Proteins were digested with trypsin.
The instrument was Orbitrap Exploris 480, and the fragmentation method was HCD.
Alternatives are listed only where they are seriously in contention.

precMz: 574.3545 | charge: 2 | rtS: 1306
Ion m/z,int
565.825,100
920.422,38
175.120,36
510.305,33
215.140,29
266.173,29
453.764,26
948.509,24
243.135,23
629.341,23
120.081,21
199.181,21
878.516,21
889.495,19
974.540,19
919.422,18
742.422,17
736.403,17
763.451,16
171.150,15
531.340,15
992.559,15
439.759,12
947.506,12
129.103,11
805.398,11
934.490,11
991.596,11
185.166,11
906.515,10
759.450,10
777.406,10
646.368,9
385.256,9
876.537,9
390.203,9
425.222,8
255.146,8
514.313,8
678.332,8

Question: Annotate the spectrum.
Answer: 175.120 y1+, 878.516 y8+, 763.451 b7+, 439.759 y8++, 991.596 y9+, 385.256 y3+, 876.537 b8+, 255.146 y2-NH3+

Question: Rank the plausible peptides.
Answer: RLPPGLELPR
Certainty: very strong
Close rivals: nothing close

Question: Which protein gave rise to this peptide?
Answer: NH(3)-dependent NAD(+) synthetase (nadE, A0A8S0XAR9), residues 243 to 252.

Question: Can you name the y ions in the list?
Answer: y1, y3, y8 and y9.

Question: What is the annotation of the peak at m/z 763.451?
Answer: At m/z 763.451: b7+, corresponding to the first 7 residues (RLPPGLE), charge 1+.

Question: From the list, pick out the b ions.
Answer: b7 and b8.